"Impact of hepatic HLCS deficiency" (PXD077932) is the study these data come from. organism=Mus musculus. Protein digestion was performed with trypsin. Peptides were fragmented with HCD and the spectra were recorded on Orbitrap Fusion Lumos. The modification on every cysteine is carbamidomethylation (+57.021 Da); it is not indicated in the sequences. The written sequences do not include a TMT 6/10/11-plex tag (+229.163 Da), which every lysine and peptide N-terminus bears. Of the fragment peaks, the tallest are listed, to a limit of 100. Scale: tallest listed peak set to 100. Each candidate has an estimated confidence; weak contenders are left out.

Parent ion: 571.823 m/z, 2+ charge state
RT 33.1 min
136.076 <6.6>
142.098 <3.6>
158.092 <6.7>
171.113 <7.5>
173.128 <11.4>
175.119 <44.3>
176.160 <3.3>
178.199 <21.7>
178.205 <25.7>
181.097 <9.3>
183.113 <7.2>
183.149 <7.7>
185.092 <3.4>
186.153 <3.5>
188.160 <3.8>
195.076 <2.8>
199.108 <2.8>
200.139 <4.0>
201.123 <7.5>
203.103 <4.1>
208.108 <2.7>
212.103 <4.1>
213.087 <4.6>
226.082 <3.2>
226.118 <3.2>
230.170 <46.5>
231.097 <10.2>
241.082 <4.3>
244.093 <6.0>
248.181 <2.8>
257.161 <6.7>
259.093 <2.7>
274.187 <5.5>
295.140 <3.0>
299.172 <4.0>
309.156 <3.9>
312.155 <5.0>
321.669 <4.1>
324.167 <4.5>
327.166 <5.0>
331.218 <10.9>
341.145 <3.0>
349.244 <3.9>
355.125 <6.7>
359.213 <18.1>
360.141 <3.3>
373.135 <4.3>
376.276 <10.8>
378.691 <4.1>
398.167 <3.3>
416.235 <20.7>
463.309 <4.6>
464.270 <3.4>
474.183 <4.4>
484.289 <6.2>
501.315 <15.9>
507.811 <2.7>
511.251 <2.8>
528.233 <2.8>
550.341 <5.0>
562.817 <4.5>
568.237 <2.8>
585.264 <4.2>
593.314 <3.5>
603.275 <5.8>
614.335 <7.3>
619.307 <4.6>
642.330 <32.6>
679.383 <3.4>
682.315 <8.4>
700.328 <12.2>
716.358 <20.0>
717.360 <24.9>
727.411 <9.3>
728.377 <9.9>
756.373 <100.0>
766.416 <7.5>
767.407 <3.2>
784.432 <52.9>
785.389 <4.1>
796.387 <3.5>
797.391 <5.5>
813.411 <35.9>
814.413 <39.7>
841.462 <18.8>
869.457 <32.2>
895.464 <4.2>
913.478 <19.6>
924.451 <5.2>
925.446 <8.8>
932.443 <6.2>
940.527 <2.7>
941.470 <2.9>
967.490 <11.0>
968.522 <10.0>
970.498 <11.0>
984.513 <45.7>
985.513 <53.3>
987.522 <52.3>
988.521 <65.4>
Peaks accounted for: y1 = 175.119 | y2 = 274.187 | y4 = 501.315 | y6 = 727.411 | y7 = 784.432 | b1 = 359.213 | b2 = 416.235 | b4 = 642.330 | b5 = 756.373 | b6 = 869.457 | b7 = 968.522 | y1-NH3 = 158.092 | y2-NH3 = 257.161 | y4-NH3 = 484.289 | y7-H2O = 766.416 | y7-NH3 = 767.407 | a1 = 331.218 | a4 = 614.335 | a5 = 728.377 | a6 = 841.462 | a7 = 940.527 | p-H2O++ = 562.817 | int(PEN) = 341.145 | int(GPEN) = 398.167 | cleaved tag = 230.170
Sequence: EGPENIVR (prob. 99%)
Modified residues: only the fixed ones
Theoretical neutral mass: 1141.6294 Da
Matched intensity: 40%
Backbone bonds with an ion: 6 of 7
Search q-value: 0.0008
Protein: Tether containing UBX domain for GLUT4 (Aspscr1, Q8VBT9)
Order taken from the database: P3-E4